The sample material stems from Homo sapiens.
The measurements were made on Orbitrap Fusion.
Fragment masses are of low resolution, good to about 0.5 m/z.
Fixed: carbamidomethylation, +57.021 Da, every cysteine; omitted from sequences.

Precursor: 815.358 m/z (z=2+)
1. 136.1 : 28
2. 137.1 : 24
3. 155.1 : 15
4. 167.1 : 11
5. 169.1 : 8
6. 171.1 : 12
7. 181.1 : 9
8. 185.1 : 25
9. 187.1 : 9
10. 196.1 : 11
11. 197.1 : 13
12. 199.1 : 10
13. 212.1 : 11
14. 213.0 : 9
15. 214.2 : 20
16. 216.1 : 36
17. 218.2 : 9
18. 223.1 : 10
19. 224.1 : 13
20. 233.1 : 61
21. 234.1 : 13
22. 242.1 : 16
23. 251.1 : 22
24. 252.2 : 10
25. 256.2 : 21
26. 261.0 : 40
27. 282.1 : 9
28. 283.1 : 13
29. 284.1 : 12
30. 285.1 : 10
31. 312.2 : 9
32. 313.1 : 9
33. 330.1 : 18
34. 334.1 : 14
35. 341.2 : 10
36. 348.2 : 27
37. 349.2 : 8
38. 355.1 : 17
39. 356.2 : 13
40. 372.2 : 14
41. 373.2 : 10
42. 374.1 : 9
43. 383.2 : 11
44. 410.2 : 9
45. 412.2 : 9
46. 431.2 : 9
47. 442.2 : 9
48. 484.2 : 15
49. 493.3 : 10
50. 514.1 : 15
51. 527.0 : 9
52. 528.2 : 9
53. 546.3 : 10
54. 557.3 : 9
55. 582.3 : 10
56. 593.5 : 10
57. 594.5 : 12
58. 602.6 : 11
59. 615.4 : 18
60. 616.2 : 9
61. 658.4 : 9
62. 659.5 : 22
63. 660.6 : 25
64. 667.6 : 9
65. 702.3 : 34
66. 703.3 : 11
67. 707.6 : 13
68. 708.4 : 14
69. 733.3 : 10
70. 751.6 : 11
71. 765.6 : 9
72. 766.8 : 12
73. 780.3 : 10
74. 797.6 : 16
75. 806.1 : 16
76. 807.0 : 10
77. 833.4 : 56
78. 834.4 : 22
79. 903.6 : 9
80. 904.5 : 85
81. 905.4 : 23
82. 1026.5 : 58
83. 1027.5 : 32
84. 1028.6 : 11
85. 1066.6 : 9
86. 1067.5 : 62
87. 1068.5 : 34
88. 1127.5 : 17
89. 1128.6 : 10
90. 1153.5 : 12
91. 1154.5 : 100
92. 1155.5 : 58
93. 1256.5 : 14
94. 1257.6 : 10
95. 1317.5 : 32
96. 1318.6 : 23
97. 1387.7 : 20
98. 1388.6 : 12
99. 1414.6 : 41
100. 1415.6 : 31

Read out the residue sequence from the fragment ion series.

The neutral mass is 1628.701 Da for the 2+ precursor at m/z 815.358.

In the y series, reading runs from the C-terminus and begins at water plus a proton (19.018):
y? 185.1: +166.1 = an unresolved gap
y? 256.2: +71.1 = A
y? 514.1: +257.9 = perhaps E + E
y? 615.4: +101.3 = T
y? 702.3: +86.9 = S
y? 833.4: +131.1 = M
y? 904.5: +71.1 = A
y? 1067.5: +163.0 = Y
y? 1154.5: +87.0 = S
y? 1317.5: +163.0 = Y
y? 1414.6: +97.1 = P
From the last y ion to the intact peptide (MH+): 215.1 = a gap consistent with K/Q + S, or N + T

b series, N-terminal end first, starting from the mass of a proton (1.007):
b2 216.1: +215.1 = a gap consistent with K/Q + S, or N + T
b3 313.1: +97.0 = P

Together the steps give [gap 215.1]PYSYAMST[gap 257.9]A[gap 166.1], with each open stretch written as its mass.

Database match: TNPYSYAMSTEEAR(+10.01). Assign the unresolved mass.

The gap of 215.1 is TN, calculated 215.091.
The gap of 257.9 is EE, calculated 258.085.
The gap of 166.1 is R(+10.01), calculated 166.109.
Whole peptide: calculated 1628.702 Da, measured 1628.701.

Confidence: 0.99
Peaks accounted for:
1154.5: y10
904.5: y8
1067.5: y9
1155.5: y10 M+1
833.4: y7
1414.6: y12
216.1: b2
702.3: y6
1068.5: y9 M+1
1317.5: y11
1415.6: y12 M+1
136.1: immonium Y
185.1: y1
1318.6: y11 M+1
905.4: y8 M+1
659.5: y11^2
834.4: y7 M+1
256.2: y2
615.4: y5
514.1: y4
703.3: y6 M+1
167.1: y1-H2O
780.3: b7-NH3
199.1: b2-NH3
313.1: b3
616.2: y5 M+1